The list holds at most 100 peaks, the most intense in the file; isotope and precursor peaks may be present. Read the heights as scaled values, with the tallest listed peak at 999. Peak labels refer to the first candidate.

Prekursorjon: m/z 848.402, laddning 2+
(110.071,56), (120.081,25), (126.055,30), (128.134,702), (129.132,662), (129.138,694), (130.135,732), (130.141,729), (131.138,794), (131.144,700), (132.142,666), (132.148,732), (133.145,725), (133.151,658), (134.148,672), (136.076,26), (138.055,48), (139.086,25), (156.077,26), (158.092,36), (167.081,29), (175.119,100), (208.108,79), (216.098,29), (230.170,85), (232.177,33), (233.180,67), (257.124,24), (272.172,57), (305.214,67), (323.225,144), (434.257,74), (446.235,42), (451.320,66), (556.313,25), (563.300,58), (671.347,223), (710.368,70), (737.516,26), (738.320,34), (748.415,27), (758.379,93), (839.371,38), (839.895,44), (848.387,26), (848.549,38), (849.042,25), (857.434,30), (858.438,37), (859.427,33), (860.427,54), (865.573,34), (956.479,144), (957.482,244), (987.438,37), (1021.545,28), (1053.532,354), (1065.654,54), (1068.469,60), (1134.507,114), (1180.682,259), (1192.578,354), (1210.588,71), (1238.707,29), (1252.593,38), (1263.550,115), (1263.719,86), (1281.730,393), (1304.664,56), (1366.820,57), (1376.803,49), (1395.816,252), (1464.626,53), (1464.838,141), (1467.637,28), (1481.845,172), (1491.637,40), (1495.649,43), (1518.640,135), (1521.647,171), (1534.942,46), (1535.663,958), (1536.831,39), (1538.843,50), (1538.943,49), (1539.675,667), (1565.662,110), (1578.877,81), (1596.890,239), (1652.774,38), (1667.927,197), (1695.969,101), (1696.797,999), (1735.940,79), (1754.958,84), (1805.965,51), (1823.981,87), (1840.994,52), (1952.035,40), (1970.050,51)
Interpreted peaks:
F immonium 120.081
reporter 128.134
reporter 129.132
reporter 129.138
reporter 130.135
reporter 130.141
reporter 131.138
reporter 131.144
reporter 132.142
reporter 132.148
reporter 133.145
reporter 133.151
reporter 134.148
y1-NH3 158.092
y1 175.119
cleaved tag 305.214
b1 434.257
b2 563.300
b3 710.368
y7 738.320
y8 839.371
parent-NH3++ 839.895
b4 857.434
Best hit: (tmtpro)-EEFFTTSSC(cam)AGR
Match probability: 90%
Mods: a TMTpro tag on the N-terminus and carbamidomethylation on C9
Matched intensity: 50%
Protein: tRNA wybutosine-synthesizing protein 3 homolog (Tyw3, D3ZHR8)
Protein's organism: Rattus norvegicus
Observed mass: 1694.789 Da
Residues whose order the peaks leave open: T6-G11

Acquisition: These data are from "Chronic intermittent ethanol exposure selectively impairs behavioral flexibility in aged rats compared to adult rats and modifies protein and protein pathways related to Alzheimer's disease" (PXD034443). Sampled organism(s): Rattus norvegicus. The proteins underwent trypsin digestion. The instrument was Q Exactive HF.